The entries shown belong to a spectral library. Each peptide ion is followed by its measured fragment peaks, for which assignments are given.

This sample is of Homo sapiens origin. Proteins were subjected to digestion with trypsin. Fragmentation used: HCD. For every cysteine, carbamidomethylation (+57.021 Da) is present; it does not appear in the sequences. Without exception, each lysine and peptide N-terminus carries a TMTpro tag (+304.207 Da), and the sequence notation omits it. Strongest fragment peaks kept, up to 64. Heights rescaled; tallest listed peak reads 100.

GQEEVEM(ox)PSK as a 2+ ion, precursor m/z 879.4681
175.119	2	?
227.752	12	?
230.172	15	?
232.179	4	?
233.182	7	?
305.217	14	intact tag
362.239	8	b1
388.290	5	?
451.322	19	y1
462.301	5	a2
474.268	3	?
490.295	11	b2
538.356	7	y2
546.321	3	?
560.833	3	?
591.343	5	a3
619.336	17	b3
633.391	12	?
635.406	64	y3
662.379	2	?
718.445	25	y4-64
720.386	8	a4
748.381	40	b4
761.440	3	?
782.441	3	y4
804.452	7	?
806.423	3	?
808.416	19	?
819.455	13	a5
838.965	4	?
847.465	100	b5
848.456	14	?
871.961	4	?
890.491	4	?
911.480	4	y5
946.555	9	y6-64
948.496	13	a6
959.463	2	b6-17
976.492	56	b6
1010.567	3	y6
1033.550	3	?
1059.529	21	b7-64
1123.524	11	b7
1205.647	3	?
1243.609	3	b9-64
1461.762	4	?
1462.760	4	?
1464.770	3	?
1514.778	3	?
1515.769	5	?
1520.808	3	?
1531.802	8	?
1532.791	18	?
1533.788	30	?
1534.771	11	?
1535.797	10	?
1536.794	18	?
1538.803	14	?
1595.779	3	?
1596.791	7	?
1601.777	3	?
1602.786	3	?
1603.811	3	?
1782.989	2	?
Confidence: very high, 99%

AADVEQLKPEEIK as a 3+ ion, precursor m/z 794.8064
110.071	4	?
175.119	4	?
230.173	27	?
232.179	6	?
233.182	9	?
305.217	28	intact tag
348.259	5	a1
356.145	5	internal PEE
376.254	19	b1
388.291	21	?
447.291	9	b2
451.323	36	y1
461.307	4	?
546.398	4	y2-18
562.318	45	b3
564.406	16	y2
573.336	3	?
661.386	20	b4
674.456	3	internal QLK
675.444	3	y3-18
676.428	10	y6^2+
693.449	12	y3
718.443	10	?
732.441	42	b8^2+
733.454	4	?
758.406	3	?
762.428	4	?
763.417	4	?
764.423	5	?
777.350	6	?
790.428	27	b5
803.495	3	internal EQLK
807.452	5	?
822.490	6	y4
890.494	7	a6
901.534	7	y5-18
902.561	6	?
910.009	9	b11^2+
911.556	4	?
918.483	35	b6
919.548	100	y5
1003.573	4	a7
1004.579	4	a7 isotope
1031.573	28	b7
1040.114	3	?
1048.601	10	?
1077.133	3	?
1088.628	3	?
1102.634	4	?
1104.136	3	?
1105.637	4	?
1110.649	5	?
1111.146	13	?
1194.718	5	?
1196.734	4	?
1302.740	8	?
1303.736	10	?
1306.748	11	?
1307.752	12	?
1308.754	12	?
1351.846	8	y6
1463.875	4	b8
2062.129	6	?
2068.147	5	?
Confidence: very high, 99%

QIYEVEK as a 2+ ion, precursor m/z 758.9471
110.071	8	?
175.119	9	?
215.139	8	?
227.751	20	?
230.172	40	?
232.178	20	?
233.183	20	?
273.121	7	?
290.184	14	?
305.216	54	intact tag
358.213	8	?
386.205	7	?
388.290	16	?
390.305	7	?
405.280	16	a1
418.300	9	?
420.243	28	?
433.275	100	b1
451.322	56	y1
518.294	13	?
518.364	18	a2
533.326	20	?
546.359	49	b2
555.328	7	?
580.367	27	y2
581.368	33	?
618.419	9	?
646.411	11	?
647.360	11	?
679.434	20	y3
680.436	26	?
709.421	20	b3
711.429	22	?
732.459	11	?
742.414	15	?
751.444	11	?
808.475	12	y4
810.479	17	?
838.462	30	b4
839.467	57	?
910.550	8	?
937.535	8	b5
938.538	25	?
939.539	25	?
971.538	10	y5
972.541	32	?
973.544	36	?
1067.579	15	?
1068.582	35	?
1084.616	7	y6
1085.623	17	?
1086.624	30	?
1214.683	12	?
1286.720	8	?
1289.728	10	?
1340.745	9	?
1341.755	9	?
1345.748	7	?
1356.774	25	?
1357.761	62	?
1358.757	77	?
1361.768	40	?
1362.774	46	?
1363.770	57	?
Confidence: very high, 99%

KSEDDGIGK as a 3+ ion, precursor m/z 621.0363
110.071	26	?
136.075	10	?
175.119	35	?
227.748	16	?
230.172	67	?
232.179	21	?
233.182	31	?
276.217	11	?
305.216	47	intact tag
369.265	14	b1^2+
388.290	19	?
420.242	11	?
440.284	11	?
451.320	67	y1
468.276	20	?
477.304	12	b3^2+
508.343	83	y2
534.816	34	b4^2+
577.381	10	?
581.396	10	?
582.400	12	?
589.328	13	?
592.328	57	b5^2+
593.316	12	?
663.385	22	?
678.448	72	y4
774.467	36	?
793.476	35	y5
816.461	21	?
841.976	11	?
843.980	11	?
844.479	15	?
849.988	17	?
850.487	50	?
850.980	67	?
852.484	85	?
852.985	100	?
908.494	26	y6
1022.519	14	?
1023.511	15	?
1025.518	13	?
1027.519	22	?
1068.619	10	b4
1079.634	11	?
1080.622	17	?
1081.612	16	?
1084.644	10	?
1085.632	15	?
1124.580	32	y8
1170.640	10	?
1183.650	19	b5
1198.629	10	?
1240.672	16	b6
1475.795	12	?
1530.813	12	?
1536.830	15	?
1538.815	43	?
1540.815	37	?
1542.822	26	?
1544.831	24	?
1546.835	42	?
1548.843	61	?
1550.845	60	?
1578.838	10	?
Confidence: high, 90%

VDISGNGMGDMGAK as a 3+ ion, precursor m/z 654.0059
110.071	5	?
113.071	2	?
115.087	1	?
120.081	1	?
136.075	3	?
145.061	1	?
161.074	2	?
172.071	3	?
175.118	2	?
189.069	3	?
227.755	2	?
229.093	1	internal GNG
230.170	5	?
232.177	2	?
233.180	3	?
251.150	1	?
251.204	1	?
267.108	2	?
304.095	3	internal MGD
305.215	8	intact tag
321.210	4	?
351.211	2	?
361.117	1	internal GMGD
376.290	1	a1
379.722	2	?
388.289	2	?
404.284	5	b1
414.279	13	?
418.299	1	?
442.273	59	?
451.321	19	y1
465.255	2	?
465.754	2	?
466.249	2	?
474.260	9	?
474.760	11	?
493.268	1	?
511.368	2	?
519.310	14	b2
522.358	7	y2
527.362	17	?
538.289	1	?
539.292	5	?
554.372	2	?
555.357	100	?
579.379	22	y3
610.433	1	?
626.430	19	?
632.394	11	b3
663.365	2	?
669.893	1	?
701.416	2	b4-18
710.417	4	y4
719.426	7	b4
767.953	1	?
776.448	5	b5
793.473	1	?
831.453	1	?
882.467	4	y6
890.487	3	b6
947.510	7	b7
948.514	7	b7 isotope
1250.599	1	b10
1251.601	2	b10 isotope
Confidence: very high, 99%